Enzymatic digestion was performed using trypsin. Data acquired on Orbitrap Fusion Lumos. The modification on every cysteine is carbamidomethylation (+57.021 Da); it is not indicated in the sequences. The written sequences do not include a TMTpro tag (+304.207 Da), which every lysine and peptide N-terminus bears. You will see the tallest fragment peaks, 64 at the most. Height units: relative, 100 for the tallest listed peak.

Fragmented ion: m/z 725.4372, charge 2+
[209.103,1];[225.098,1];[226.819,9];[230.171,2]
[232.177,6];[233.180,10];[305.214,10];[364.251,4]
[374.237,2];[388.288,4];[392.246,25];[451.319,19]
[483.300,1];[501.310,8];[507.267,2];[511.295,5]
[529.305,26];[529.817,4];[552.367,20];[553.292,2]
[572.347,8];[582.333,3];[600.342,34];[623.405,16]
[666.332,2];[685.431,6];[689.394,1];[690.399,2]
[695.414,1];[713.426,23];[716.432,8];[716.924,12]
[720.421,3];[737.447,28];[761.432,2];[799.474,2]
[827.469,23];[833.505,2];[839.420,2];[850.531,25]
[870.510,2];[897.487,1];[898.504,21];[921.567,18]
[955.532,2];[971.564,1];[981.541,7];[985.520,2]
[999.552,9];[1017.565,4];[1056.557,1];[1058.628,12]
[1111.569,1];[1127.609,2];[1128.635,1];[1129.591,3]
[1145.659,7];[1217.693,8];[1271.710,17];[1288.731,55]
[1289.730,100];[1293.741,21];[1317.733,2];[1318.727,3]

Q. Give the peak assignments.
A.
b3: 600.342
y4: 737.447
b2: 529.305
b1: 392.246
y5: 850.531
b5: 827.469
b4: 713.426
b6: 898.504
y2: 552.367
y1: 451.319
y6: 921.567
y3: 623.405
y7: 1058.628
prec-NH3++: 716.924
cleaved tag: 305.214
b7: 999.552
prec-H2O++: 716.432
a2: 501.310
a3: 572.347
b7-H2O: 981.541
a4: 685.431
b2-H2O: 511.295
a1: 364.251
y7++: 529.817
y4-NH3: 720.421
b3-H2O: 582.333
a6: 870.510
a5: 799.474
y5-NH3: 833.505
b4-H2O: 695.414
a7: 971.564
int. HA: 209.103

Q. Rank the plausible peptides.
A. {"SHALNATK": "99%"}

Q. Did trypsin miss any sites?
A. Count: 0.

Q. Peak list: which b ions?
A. b1, b2, b3, b4, b5, b6 and b7.

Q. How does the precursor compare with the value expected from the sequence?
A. Taking 725.4371 as the calculated m/z, the error equals +0.1 ppm.